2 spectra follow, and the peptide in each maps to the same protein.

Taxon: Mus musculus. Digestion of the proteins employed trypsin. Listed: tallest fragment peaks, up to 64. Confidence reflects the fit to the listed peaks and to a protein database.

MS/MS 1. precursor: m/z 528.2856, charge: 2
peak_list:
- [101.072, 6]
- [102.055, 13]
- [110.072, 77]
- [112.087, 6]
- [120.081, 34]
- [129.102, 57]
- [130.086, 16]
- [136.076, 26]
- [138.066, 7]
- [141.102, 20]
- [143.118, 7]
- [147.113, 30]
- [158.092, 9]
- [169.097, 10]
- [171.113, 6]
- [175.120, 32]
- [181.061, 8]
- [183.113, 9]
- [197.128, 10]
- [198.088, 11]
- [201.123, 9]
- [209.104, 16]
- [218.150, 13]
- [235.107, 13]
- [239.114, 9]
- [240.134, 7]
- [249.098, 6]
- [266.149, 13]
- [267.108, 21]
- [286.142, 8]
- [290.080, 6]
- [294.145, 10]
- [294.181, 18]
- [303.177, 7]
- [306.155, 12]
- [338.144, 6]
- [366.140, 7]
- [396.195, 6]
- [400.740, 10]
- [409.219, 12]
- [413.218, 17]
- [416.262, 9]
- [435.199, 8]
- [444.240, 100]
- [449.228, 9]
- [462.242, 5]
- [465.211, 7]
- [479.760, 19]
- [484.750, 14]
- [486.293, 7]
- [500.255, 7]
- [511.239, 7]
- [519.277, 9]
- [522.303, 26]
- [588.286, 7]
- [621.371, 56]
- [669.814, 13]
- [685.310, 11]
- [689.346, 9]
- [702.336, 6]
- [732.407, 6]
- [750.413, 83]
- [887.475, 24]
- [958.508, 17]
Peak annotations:
- y1, 175.120
- y3, 409.219
- y4, 522.303
- y5, 621.371
- y6, 750.413
- y7, 887.475
- y7++, 444.240
- y8, 958.508
- y8++, 479.760
- b2, 169.097
- b3, 306.155
- b4, 435.199
- y1-NH3, 158.092
- y6-H2O, 732.407
- a2, 141.102
- parent-H2O++, 519.277
- AH internal, 209.104
- FS internal, 235.107
- HE-CO internal, 239.114
- HE-H2O internal, 249.098
- HE internal, 267.108
- AHE internal, 338.144
- imm E, 102.055
- imm H, 110.072
- imm R-NH3, 112.087
- imm F, 120.081
Possible sequences:
1) PAHEVLFSR (0.99)

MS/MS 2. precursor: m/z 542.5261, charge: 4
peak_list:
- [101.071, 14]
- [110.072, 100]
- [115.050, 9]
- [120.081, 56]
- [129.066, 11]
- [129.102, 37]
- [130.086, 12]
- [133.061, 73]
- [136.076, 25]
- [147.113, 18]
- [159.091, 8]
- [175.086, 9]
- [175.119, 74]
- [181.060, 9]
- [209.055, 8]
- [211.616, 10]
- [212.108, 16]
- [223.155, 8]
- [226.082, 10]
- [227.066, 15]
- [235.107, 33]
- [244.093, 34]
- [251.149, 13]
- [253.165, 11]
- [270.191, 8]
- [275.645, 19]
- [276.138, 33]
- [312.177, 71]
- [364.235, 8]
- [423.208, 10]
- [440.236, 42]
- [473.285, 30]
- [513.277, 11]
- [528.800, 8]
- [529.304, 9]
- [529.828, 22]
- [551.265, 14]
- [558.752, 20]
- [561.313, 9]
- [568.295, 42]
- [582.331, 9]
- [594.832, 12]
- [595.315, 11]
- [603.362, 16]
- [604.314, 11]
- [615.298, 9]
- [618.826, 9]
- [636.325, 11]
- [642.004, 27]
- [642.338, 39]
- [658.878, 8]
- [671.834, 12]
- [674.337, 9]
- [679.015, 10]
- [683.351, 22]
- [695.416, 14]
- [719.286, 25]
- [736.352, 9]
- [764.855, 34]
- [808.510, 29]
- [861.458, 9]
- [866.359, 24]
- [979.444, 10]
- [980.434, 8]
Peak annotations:
- y1, 175.119
- y2, 312.177
- y3, 440.236
- y4, 568.295
- y5, 719.286
- y6, 866.359
- y7, 979.444
- y8++, 558.752
- y9++, 615.298
- y10++, 671.834
- y14+++, 604.314
- y15+++, 642.004
- b2, 244.093
- b4, 513.277
- b10++, 594.832
- y3-NH3, 423.208
- y3-NH3++, 212.108
- y4-NH3, 551.265
- y4-NH3++, 276.138
- b2-H2O, 226.082
- b2-NH3, 227.066
- LH-CO internal, 223.155
- LH internal, 251.149
- LR internal, 270.191
- LLH internal, 364.235
- imm Q, 101.071
- imm H, 110.072
- imm F, 120.081
- y15+++ 13C, 642.338
Possible sequences:
1) DQLRPSQLLHLFC(triox)QQHR (0.90)

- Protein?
  Dysferlin (Dysf, Q9ESD7).